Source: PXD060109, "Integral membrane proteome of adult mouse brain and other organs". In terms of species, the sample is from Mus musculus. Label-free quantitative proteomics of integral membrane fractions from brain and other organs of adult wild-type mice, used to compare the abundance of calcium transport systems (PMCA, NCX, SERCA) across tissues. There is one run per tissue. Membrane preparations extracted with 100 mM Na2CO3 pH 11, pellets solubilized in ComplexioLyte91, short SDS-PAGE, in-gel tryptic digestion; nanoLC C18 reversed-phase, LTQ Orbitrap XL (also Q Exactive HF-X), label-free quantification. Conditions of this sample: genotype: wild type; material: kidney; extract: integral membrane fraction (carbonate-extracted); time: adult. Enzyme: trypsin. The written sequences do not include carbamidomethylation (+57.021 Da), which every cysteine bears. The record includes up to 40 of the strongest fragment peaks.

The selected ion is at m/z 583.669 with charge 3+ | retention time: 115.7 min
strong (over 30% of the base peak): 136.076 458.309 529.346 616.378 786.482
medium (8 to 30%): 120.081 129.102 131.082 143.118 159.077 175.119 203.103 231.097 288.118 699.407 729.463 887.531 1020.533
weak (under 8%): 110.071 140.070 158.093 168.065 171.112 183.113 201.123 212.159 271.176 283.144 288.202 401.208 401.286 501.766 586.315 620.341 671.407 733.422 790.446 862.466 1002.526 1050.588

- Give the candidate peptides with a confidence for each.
  * TEGLKGIYTGLSAGLLR [0.99]

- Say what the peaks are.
  y1+ (175.119), y2+ (288.202), y3+ (401.286), y4+ (458.309), y5+ (529.346), y6+ (616.378), y7+ (729.463), y8+ (786.482), y9+ (887.531), y10+ (1050.588), b2+ (231.097), b3+ (288.118), b4+ (401.208), b6+ (586.315), b7+ (699.407), b8+ (862.466), b10+ (1020.533), y1-NH3+ (158.093), y2-NH3+ (271.176), b10-H2O+ (1002.526), b10-H2O++ (501.766), a2+ (203.103), a7+ (671.407), int TG-CO (131.082), int GL-CO (143.118), int TG (159.077), int GL (171.112), int LS-H2O (183.113), int LS (201.123), imm. Y (136.076)

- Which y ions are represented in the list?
  y1, y2, y3, y4, y5, y6, y7, y8, y9 and y10.

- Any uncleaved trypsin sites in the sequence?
  Missed after K5; count 1.

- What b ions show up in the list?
  b2, b3, b4, b6, b7, b8 and b10.

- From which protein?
  Mitochondrial 2-oxoglutarate/malate carrier protein (Slc25a11, Q9CR62), residues 74 to 90.